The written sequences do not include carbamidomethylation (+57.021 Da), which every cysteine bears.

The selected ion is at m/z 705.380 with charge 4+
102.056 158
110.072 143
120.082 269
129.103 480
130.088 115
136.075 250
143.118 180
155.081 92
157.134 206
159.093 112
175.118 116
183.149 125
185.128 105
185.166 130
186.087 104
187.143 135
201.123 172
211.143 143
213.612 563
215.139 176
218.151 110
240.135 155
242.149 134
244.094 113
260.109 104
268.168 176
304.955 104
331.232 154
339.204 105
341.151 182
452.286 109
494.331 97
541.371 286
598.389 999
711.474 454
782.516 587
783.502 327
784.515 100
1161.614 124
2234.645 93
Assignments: 102.056 -> imm(E) | 110.072 -> imm(H) | 129.103 -> y1-H2O | 130.088 -> y1-NH3 | 136.075 -> imm(Y) | 201.123 -> y2-NH3 | 218.151 -> y2 | 242.149 -> internal-GIA | 244.094 -> internal-GGE | 331.232 -> y3 | 339.204 -> internal-ALGP | 541.371 -> y5 | 598.389 -> y6 | 711.474 -> y7 | 782.516 -> y8
Top hit: YPGGEIDLQIVHATEGADGIALGPLLAK
Match confidence: 0.60
Measured neutral mass: 2817.491 Da

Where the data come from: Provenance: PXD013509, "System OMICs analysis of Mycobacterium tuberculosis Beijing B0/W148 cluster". Sample: Mycobacterium tuberculosis. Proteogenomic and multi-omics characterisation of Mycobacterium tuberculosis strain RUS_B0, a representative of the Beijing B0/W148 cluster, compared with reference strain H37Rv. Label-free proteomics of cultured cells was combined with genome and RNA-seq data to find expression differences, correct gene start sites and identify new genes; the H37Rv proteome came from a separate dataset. Recorded for this sample: material: cells; medium: Middlebrook 7H9 with OADC; extract: whole-cell lysate, in-gel trypsin digest. Proteins were proteolysed with trypsin. Instrument of acquisition: Q Exactive.